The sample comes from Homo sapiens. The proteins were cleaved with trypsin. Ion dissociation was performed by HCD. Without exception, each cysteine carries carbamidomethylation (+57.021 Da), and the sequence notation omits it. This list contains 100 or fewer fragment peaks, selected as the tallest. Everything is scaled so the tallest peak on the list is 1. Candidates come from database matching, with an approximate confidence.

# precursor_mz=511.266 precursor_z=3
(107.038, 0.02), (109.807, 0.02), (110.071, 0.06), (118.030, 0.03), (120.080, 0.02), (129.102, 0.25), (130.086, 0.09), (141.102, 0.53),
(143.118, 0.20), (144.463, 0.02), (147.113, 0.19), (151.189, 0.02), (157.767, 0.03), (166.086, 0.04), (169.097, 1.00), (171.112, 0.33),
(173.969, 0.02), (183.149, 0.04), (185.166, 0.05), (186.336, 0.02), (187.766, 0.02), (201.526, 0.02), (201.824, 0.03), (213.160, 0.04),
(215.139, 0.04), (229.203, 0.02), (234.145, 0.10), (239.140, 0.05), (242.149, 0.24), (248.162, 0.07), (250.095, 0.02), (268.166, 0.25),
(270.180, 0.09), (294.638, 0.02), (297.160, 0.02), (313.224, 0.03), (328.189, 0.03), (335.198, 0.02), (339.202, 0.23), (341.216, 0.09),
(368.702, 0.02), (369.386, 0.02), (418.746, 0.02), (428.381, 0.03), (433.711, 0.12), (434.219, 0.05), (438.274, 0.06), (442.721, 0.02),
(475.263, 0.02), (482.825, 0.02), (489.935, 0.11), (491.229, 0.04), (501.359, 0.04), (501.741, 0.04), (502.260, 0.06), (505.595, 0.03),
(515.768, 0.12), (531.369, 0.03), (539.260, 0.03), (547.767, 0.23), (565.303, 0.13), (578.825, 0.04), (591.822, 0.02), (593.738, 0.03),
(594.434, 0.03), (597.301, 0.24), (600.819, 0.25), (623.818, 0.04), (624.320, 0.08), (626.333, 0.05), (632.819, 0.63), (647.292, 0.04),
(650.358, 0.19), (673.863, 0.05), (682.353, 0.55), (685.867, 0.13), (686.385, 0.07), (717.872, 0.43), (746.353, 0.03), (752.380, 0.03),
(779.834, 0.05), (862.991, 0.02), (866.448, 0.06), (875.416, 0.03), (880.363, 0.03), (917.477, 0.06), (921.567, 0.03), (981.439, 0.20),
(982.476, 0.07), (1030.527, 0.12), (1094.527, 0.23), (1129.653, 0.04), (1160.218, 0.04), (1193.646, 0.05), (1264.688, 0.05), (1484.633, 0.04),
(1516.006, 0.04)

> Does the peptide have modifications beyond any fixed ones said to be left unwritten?
Yes, this peptide has oxidation on M12.

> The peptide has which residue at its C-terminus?
Lysine, symbol K.

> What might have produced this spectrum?
* PAVAVIDNGRGM[Oxidation]TSK [99%]

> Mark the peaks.
y1 = 147.113, y2 = 234.145, y8^2 = 433.711, y9 = 981.439, y9^2 = 491.229, y10 = 1094.527, y10^2 = 547.767, y11^2 = 597.301, y12^2 = 632.819, y13^2 = 682.353, y14^2 = 717.872, b2 = 169.097, b3 = 268.166, b4 = 339.202, b5 = 438.274, y1-18 = 129.102, y1-17 = 130.086, y10-64 = 1030.527, y10-64^2 = 515.768, y11-64^2 = 565.303, y12-64^2 = 600.819, y12-18^2 = 623.818, y13-64^2 = 650.358, a2 = 141.102, precursor-64^3 = 489.935, precursor-17^3 = 505.595, int(AV-28) = 143.118, int(AV) = 171.112, int(VI-28) = 185.166, int(VI) = 213.160, int(AVA) = 242.149, int(VAV) = 270.180, int(VID) = 328.189, int(AVAV) = 341.216

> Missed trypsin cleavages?
1 skipped, after R10.

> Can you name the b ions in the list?
b2, b3, b4 and b5.

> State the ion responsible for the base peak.
m/z 169.097 is labelled b2, which refers to the first 2 residues (PA), charge 1+.